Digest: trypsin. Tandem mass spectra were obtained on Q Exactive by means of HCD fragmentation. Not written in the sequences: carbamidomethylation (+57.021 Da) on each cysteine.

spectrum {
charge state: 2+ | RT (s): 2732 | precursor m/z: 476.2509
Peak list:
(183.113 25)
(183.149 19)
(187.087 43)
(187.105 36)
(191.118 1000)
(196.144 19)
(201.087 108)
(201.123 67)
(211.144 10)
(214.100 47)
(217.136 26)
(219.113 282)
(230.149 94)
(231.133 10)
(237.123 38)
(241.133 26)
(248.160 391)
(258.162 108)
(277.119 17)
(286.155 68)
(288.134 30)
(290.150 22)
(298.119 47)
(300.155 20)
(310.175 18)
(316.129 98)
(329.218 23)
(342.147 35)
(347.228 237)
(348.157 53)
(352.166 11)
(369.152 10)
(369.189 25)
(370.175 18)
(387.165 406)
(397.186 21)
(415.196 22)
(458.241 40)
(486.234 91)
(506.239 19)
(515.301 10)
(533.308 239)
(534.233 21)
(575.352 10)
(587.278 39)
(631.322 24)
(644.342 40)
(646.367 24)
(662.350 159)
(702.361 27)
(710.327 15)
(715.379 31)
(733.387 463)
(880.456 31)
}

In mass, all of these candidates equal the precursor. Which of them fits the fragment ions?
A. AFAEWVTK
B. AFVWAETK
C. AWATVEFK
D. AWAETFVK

A fits best.

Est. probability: 0.99
Ions assigned: 191.118 (a2), 733.387 (y6), 387.165 (internal AEW), 248.160 (y2), 219.113 (b2), 533.308 (y4), 347.228 (y3), 662.350 (y5), 201.087 (internal AE), 258.162 (internal WV-CO), 316.129 (internal EW), 230.149 (y2-H2O), 486.234 (internal AEWV), 286.155 (internal WV), 201.123 (internal VT), 348.157 (internal FAE), 298.119 (internal EW-H2O), 644.342 (y5-H2O), 880.456 (y7), 715.379 (y6-H2O), 288.134 (internal EW-CO), 183.113 (internal VT-H2O), 329.218 (y3-H2O), 415.196 (internal EWV), 290.150 (b3), 397.186 (internal EWV-H2O), 534.233 (internal FAEW), 515.301 (y4-H2O), 231.133 (y2-NH3)